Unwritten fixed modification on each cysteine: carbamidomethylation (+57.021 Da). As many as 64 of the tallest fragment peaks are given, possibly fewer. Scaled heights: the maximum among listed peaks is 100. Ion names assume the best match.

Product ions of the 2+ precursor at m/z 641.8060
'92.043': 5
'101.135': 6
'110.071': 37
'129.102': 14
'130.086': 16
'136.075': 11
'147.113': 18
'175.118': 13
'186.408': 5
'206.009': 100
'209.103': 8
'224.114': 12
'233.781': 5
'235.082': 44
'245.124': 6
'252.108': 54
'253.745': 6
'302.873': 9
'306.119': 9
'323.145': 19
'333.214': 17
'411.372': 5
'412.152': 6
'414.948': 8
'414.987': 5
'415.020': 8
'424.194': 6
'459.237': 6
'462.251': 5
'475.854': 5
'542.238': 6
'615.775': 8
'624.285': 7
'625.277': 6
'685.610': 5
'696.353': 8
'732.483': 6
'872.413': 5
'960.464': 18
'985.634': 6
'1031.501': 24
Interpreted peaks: 147.11 (y1 +K), 333.21 (y3 +SV), 462.25 (y4 +E), 696.35 (y6 +YA), 960.46 (y8 +TY), 1031.50 (y9 +A), 252.11 (b2 +NH), 323.15 (b3 +A), 424.19 (b4 +T), 129.10 (y1-H2O), 130.09 (y1-NH3), 235.08 (b2-NH3), 306.12 (b3-NH3), 224.11 (a2), 209.10 (internal HA), 110.07 (H immonium), 136.08 (Y immonium)
Ranking: {"NHATYYAESVK": "99%"}
Modifications: none
Formula: C57H83N15O19
Monoisotopic mass: 1281.5990 Da
Explained intensity: 56%
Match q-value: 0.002
Precursor neutral mass: 1281.597 Da
Specificity: one end was not made by the enzyme
Order not fixed by the main ion series: N1-H2, Y6-A7, S9-V10

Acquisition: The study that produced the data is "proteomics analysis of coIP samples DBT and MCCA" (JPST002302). This one is from Mus musculus. Conditions of this sample: genotype: wild type; treatment: IgG control pull-down. The digestion used trypsin. Instrument: Q Exactive (fragmentation by HCD).